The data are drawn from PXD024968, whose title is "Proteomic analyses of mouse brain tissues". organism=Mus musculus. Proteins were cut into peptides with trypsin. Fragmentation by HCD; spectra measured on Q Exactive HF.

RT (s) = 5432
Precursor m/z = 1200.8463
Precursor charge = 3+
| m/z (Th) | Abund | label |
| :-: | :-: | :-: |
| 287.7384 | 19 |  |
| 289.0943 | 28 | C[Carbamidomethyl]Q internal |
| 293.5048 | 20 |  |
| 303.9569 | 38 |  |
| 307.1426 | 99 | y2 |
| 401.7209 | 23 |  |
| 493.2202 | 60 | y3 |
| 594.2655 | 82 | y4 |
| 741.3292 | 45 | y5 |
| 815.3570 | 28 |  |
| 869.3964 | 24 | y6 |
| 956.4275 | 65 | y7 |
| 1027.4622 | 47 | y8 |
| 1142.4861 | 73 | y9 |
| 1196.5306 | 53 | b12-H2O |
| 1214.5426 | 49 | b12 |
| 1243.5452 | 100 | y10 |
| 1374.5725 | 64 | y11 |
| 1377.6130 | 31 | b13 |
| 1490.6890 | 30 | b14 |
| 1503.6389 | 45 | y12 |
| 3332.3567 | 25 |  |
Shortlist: {"EISAGVDEEGNIYLGFDC[Carbamidomethyl]QEMTDASQFTWC[Carbamidomethyl]K": "90%"}
Mods: carbamidomethylation on C18 and carbamidomethylation on C30 | Molecular formula: C154H226N38O56S3 | Theoretical neutral mass: 3599.5167 Da | Precursor mass error: +0.1 ppm | Bond coverage: 14 of 30 | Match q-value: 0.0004 | From protein: Myomesin 2 (Myom2, Q14BI5) | Residues whose order the peaks leave open: E1-I12, G15-Q19, C30-K31